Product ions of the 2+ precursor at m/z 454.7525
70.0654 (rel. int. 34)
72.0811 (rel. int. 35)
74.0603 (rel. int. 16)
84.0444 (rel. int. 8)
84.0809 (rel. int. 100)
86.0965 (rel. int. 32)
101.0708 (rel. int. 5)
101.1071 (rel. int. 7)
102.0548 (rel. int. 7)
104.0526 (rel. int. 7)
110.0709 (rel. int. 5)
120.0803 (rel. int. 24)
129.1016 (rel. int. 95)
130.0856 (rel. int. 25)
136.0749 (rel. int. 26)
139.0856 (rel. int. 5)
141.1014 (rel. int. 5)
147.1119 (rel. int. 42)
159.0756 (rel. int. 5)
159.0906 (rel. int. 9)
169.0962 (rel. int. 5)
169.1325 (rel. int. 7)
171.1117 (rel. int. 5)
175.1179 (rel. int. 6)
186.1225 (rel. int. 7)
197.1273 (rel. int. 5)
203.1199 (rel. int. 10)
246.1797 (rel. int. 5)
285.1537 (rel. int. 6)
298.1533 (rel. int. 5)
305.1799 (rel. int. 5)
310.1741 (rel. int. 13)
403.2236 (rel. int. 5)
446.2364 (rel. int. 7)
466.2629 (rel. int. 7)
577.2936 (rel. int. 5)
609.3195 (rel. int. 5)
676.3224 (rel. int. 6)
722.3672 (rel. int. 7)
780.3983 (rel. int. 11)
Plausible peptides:
1. KWQGVYK: near certain
Calculated monoisotopic mass: 907.4916 Da; Precursor mass error: -1.3 ppm; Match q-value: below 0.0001; From protein: Calpain small 1a (capns1a, U5YQT2); Protein's organism: Sparus aurata; Order not shown by the fragments: W2-Q3, G4-V5
Annotation:
| m/z | ion |
|---|---|
| 72.0811 | immonium V |
| 84.0444 | immonium Q-NH3 |
| 84.0809 | immonium K-NH3 |
| 101.0708 | immonium Q |
| 101.1071 | a1 |
| 129.1016 | y1-H2O |
| 130.0856 | y1-NH3 |
| 136.0749 | immonium Y |
| 147.1119 | y1 |
| 159.0906 | immonium W |
| 285.1537 | internal QGV |
| 298.1533 | b2-NH3 |
| 310.1741 | y2 |
| 446.2364 | prec-NH3++ |
| 466.2629 | y4 |
| 577.2936 | y5-NH3 |
| 780.3983 | y6 |

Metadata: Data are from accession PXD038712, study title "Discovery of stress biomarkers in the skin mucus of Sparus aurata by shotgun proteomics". Organism: Sparus aurata. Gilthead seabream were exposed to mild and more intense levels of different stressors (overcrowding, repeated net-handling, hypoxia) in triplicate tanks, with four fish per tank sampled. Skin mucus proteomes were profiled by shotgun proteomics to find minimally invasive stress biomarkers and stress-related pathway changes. The sample: material: skin mucus; treatment: repeated net-handling. Proteins were subjected to digestion with trypsin. Acquisition instrument: Q Exactive.